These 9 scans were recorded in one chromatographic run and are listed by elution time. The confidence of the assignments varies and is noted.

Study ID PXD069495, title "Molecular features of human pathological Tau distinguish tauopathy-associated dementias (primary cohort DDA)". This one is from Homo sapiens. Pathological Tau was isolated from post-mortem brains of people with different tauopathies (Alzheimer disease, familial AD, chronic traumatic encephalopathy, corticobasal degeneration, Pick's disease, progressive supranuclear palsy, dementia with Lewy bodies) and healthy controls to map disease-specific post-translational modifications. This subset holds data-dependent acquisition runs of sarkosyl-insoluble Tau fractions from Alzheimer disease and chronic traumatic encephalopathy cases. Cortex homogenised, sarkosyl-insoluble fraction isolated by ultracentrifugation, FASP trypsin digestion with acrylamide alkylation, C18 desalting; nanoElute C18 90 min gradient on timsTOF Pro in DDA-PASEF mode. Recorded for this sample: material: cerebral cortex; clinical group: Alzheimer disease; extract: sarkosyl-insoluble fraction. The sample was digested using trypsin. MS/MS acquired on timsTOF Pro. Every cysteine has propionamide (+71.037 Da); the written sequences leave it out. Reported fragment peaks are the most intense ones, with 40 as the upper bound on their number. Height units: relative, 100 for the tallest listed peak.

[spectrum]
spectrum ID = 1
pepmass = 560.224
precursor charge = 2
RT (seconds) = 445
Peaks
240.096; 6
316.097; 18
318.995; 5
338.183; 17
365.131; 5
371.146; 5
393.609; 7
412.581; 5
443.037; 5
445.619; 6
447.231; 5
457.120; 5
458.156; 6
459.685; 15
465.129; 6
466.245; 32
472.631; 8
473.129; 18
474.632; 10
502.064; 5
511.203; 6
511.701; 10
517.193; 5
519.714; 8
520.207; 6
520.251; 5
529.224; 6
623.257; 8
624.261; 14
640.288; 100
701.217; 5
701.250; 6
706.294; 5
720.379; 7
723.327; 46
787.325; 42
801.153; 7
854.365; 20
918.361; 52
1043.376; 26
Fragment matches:
338.183  y2 +YR
466.245  y3 +Q
640.288  y4 +C
787.325  y5 +M[+15.9949]
918.361  y6 +M
459.685  y6 2+
623.257  y4-NH3
723.327  y5-CH4SO
854.365  y6-CH4SO
316.097  b3-NH3
Match: SNMM[+15.9949]CQYR
How sure: 99%
Elemental formula: C43H70N14O15S3
Share of listed intensity explained: 61%

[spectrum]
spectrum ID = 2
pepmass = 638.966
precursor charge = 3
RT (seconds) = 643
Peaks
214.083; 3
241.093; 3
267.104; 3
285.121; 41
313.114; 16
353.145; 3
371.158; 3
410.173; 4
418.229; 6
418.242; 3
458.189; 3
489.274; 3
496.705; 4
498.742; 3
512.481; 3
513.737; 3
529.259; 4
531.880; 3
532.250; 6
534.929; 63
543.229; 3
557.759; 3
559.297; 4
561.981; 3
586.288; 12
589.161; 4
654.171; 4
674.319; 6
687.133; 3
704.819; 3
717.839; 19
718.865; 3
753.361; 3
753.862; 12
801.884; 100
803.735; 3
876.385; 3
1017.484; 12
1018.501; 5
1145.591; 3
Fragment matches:
418.229  y4
489.274  y5 +A
1017.484  y11
1145.591  y12 +K
674.319  y14 2+ +DS
717.839  y15 2+ +S
753.361  y16 2+ +A
801.884  y17 2+ +P
313.114  b4
410.173  b5 +P
876.385  b20-NH3 2+
214.083  a3
285.121  a4
371.158  internal PASD
458.189  internal PASDS
Match: S[-18.0106]DGAPASDSKPGSSEAAPSSK
How sure: 20%
Could also be: SD[-18.0106]GAPASDSKPGSSEAAPSSK 20%
Localization is not certain.

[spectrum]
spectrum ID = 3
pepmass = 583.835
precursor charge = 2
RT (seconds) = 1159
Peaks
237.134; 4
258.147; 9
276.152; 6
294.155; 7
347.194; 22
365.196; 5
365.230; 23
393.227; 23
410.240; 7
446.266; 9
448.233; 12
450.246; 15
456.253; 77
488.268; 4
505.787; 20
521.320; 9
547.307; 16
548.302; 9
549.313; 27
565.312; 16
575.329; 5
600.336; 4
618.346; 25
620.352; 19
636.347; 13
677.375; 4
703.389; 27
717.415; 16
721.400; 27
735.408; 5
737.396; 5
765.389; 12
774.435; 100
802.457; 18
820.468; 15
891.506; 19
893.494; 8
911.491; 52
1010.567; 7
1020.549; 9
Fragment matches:
276.152  y2 +EK
347.194  y3 +A
446.266  y4 +V
547.307  y5 +T
618.346  y6 +A
717.415  y7 +V
774.435  y8 +G
911.491  y9 +H
456.253  y9 2+
1010.567  y10 +V
505.787  y10 2+
393.227  b4
450.246  b5 +G
549.313  b6 +V
620.352  b7 +A
721.400  b8 +T
820.468  b9 +V
891.506  b10 +A
1020.549  b11 +E
258.147  y2-H2O
600.336  y6-H2O
893.494  y9-H2O
703.389  b8-H2O
802.457  b9-H2O
365.230  a4
521.320  a6
237.134  internal VH
294.155  internal VHG
365.196  internal HGVA
Match: GVVHGVATVAEK
How sure: 99%
Elemental formula: C51H87N15O16
Share of listed intensity explained: 87%

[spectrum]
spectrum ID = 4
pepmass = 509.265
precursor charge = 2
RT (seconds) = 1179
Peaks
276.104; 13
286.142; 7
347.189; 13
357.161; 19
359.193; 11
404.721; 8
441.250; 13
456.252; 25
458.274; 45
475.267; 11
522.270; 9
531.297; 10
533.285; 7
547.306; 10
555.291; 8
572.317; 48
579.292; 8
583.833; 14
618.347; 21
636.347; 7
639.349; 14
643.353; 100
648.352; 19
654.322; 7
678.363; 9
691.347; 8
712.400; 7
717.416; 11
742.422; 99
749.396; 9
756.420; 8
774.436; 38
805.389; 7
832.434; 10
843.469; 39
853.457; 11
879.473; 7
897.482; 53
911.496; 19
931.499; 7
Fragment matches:
458.274  y4
572.317  y5 +N
643.353  y6 +A
742.422  y7 +V
843.469  y8 +T
276.104  b2 +CT
441.250  y4-NH3
555.291  y5-NH3
357.161  b3-H2O
Match: CTVANPVSR
How sure: 99%
Elemental formula: C41H72N14O14S
Share of listed intensity explained: 49%

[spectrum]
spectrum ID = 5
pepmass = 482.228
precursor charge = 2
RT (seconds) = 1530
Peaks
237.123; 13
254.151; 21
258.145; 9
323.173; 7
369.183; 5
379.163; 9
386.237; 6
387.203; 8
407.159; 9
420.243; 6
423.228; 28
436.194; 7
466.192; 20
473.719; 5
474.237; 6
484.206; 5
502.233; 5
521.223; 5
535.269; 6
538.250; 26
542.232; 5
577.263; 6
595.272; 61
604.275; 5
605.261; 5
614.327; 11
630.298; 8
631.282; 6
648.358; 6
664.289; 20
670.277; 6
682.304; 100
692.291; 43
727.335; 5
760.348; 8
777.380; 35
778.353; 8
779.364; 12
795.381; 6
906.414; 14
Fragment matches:
423.228  y3 +FEK
538.250  y4 +D
595.272  y5 +G
682.304  y6 +S
795.381  y7 +L
906.414  y8 +E[-18.0106]
369.183  b4
258.145  y2-H2O
521.223  y4-NH3
577.263  y5-H2O
664.289  y6-H2O
777.380  y7-H2O
778.353  y7-NH3
670.277  b7-H2O
254.151  a3
473.719  parent-NH3 2+
407.159  internal SGDF
Match: GE[-18.0106]LSGDFEK
How sure: 65%
Could also be: GELS[-18.0106]GDFEK 15%
Localization is not certain.

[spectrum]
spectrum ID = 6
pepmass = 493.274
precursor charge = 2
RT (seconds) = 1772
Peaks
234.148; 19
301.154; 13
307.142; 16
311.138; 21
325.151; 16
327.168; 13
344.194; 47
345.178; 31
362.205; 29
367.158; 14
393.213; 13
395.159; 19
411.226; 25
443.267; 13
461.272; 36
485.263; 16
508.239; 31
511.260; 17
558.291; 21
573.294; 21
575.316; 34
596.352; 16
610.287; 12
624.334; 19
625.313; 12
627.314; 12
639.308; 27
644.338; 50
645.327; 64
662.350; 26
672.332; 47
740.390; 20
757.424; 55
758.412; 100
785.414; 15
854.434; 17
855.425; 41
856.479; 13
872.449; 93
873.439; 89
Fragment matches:
234.148  y2 +SK
362.205  y3 +Q
461.272  y4 +V
575.316  y5 +N
644.338  y6 +S[-18.0106]
757.424  y7 +L
872.449  y8 +D
411.226  b4
624.334  b6 +NV
344.194  y3-H2O
345.178  y3-NH3
443.267  y4-H2O
558.291  y5-NH3
627.314  y6-NH3
740.390  y7-NH3
854.434  y8-H2O
855.425  y8-NH3
393.213  b4-H2O
508.239  b5-NH3
Match: LDLS[-18.0106]NVQSK
How sure: 90%
Elemental formula: C42H72N12O15
Share of listed intensity explained: 51%

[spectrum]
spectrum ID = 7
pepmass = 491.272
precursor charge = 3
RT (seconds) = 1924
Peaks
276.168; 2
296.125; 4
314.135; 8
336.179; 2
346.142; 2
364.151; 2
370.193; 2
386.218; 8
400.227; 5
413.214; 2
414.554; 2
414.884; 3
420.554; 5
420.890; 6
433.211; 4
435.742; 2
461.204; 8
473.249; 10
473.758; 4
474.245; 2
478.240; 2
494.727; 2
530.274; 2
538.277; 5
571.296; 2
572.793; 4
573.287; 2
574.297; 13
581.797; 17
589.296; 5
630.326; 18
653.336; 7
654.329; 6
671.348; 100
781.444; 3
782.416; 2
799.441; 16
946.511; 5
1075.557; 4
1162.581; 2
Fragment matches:
386.218  y3 +PNR
473.249  y4 +S
574.297  y5 +T
671.348  y6 +P
336.179  y6 2+
799.441  y7 +K
400.227  y7 2+
946.511  y8 +F
473.758  y8 2+
1075.557  y9 +E
538.277  y9 2+
1162.581  y10 +S
581.797  y10 2+
630.326  y11 2+ +P
420.554  y11 3+
653.336  y6-H2O
654.329  y6-NH3
781.444  y7-H2O
782.416  y7-NH3
572.793  y10-H2O 2+
573.287  y10-NH3 2+
296.125  internal PSE-H2O
314.135  internal PSE
346.142  internal SEF-H2O
364.151  internal SEF
461.204  internal PSEF
589.296  internal PSEFK
420.890  y11 3+ M+1
Match: IVPSEFKPTSPNR
How sure: 99%
Elemental formula: C66H106N18O20
Share of listed intensity explained: 91%

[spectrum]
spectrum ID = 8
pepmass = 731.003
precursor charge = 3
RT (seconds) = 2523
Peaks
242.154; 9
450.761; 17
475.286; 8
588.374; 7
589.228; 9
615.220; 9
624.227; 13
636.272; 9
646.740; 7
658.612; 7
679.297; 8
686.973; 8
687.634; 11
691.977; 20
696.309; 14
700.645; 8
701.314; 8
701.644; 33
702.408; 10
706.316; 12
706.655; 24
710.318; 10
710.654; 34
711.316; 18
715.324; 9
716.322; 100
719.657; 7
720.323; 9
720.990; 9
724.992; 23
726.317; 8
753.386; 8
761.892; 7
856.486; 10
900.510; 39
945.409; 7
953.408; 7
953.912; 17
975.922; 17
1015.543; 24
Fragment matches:
475.286  y4
588.374  y5 +I
702.408  y6 +N
900.510  y8 +PT
450.761  y8 2+
1015.543  y9 +D
761.892  y13 2+
242.154  b2 +LQ
753.386  y13-NH3 2+
724.992  parent-H2O 3+
Match: LQTASDESYKDPTNIQLSK, carrying an iron(III) ion in place of three protons (+52.911 Da) at an undetermined site
How sure: 40%

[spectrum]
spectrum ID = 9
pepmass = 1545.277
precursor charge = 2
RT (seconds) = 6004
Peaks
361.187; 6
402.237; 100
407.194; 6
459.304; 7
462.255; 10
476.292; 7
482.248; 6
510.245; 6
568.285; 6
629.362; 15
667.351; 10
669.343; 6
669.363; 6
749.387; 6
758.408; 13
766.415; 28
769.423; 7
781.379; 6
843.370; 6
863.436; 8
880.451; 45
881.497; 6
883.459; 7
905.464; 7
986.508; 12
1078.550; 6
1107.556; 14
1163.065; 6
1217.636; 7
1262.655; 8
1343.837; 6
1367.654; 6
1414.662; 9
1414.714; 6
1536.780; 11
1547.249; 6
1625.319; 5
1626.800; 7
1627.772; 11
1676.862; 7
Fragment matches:
402.237  y4
629.362  y6 +NL
758.408  y7 +E
986.508  y9 +DL
1262.655  y11 +LY
1676.862  y15
407.194  b4
667.351  b6 +FL
766.415  b7 +V
880.451  b8 +N
1627.772  b15
863.436  b8-NH3
1536.780  parent-NH3 2+
Match: VYGSFLVNPESGYN[+0.9840]VSLLYDLENLPASK
How sure: 50%
Could also be: VYGSFLVN[+0.9840]PESGYNVSLLYDLENLPASK 20%
Localization is not certain.